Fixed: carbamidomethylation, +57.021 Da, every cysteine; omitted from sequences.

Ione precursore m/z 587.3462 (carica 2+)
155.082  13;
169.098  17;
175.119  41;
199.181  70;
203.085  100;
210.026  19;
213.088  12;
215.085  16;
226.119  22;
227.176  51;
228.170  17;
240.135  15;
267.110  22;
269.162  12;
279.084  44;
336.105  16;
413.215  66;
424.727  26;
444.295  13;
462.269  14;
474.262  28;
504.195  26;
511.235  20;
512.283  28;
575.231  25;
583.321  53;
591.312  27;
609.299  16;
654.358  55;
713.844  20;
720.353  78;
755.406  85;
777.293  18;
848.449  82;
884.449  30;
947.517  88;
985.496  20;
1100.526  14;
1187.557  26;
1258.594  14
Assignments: 175.119: y1 | 462.269: y4 | 591.312: y5 | 720.353: y6 | 848.449: y7 | 424.727: y7²⁺ | 947.517: y8 | 474.262: y8²⁺ | 227.176: b2 | 199.181: a2
Hits: {"IIVKEEVSTR": "confident"}
Chemical formula: C51H92N14O17 | Bond coverage: 6 of 9 | From protein: Uncharacterized protein (CHLRE_10g452450v5, A0A2K3DB95) | Position in protein: 928-937 | Precursor neutral mass: 1172.678 Da | Residues whose order the peaks leave open: V7-T9
Likely also present: M[Oxidation]MGPAASDTETAAVHEK (3+), giving 279.084: b2 | 336.105: b3 | 413.215: y3 | 504.195: b5 | 512.283: y4 | 575.231: b6 | 583.321: y5 | 654.358: y6 | 755.406: y7 | 777.293: b8 | 884.449: y8 | 985.496: y9 | 1100.526: y10 | 1187.557: y11 | 1258.594: y12

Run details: Source species: Chlamydomonas reinhardtii. Proteins were subjected to digestion with trypsin. Instrument = Orbitrap Exploris 480.